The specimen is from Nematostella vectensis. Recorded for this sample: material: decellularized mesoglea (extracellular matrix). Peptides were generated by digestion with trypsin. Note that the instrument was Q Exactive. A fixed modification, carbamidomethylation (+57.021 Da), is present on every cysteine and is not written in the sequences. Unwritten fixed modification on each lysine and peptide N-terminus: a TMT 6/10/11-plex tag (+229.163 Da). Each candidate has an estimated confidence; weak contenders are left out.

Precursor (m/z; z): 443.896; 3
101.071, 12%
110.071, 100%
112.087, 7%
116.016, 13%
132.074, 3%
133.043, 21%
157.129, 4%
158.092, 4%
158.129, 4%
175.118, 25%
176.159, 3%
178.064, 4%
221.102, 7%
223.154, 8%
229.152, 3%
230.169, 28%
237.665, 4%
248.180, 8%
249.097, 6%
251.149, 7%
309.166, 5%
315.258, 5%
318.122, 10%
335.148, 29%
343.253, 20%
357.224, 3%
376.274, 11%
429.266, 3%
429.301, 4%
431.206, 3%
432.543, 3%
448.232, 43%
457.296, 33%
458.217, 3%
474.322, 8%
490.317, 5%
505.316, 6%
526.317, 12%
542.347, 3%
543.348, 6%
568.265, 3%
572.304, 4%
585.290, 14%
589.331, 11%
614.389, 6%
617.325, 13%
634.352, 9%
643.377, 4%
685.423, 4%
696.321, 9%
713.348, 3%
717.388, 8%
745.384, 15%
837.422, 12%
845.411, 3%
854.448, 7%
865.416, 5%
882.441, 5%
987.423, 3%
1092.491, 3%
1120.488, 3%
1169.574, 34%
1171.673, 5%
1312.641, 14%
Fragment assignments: 175.12 = y1 +R | 335.15 = y2 +C | 448.23 = y3 +I | 585.29 = y4 +H | 713.35 = y5 +Q | 987.42 = y7 +NC | 343.25 = b1 +L | 457.30 = b2 +N | 617.33 = b3 +C | 745.38 = b4 +Q | 882.44 = b5 +H | 158.09 = y1-NH3 | 318.12 = y2-NH3 | 431.21 = y3-NH3 | 568.27 = y4-NH3 | 696.32 = y5-NH3 | 865.42 = b5-NH3 | 315.26 = a1 | 429.30 = a2 | 589.33 = a3 | 717.39 = a4 | 854.45 = a5 | 223.15 = internal-HI-CO | 251.15 = internal-HI | 101.07 = immonium Q | 110.07 = immonium H | 112.09 = immonium R-NH3 | 133.04 = immonium C(cam) | 230.17 = intact tag
Top candidate: LNCQHICR
Match confidence: 0.99
Modifications: only the fixed ones
Cleavages seen: 7 of 7
Organism: Nematostella vectensis
Precursor neutral mass: 1328.666 Da
Order not fixed by the main ion series: none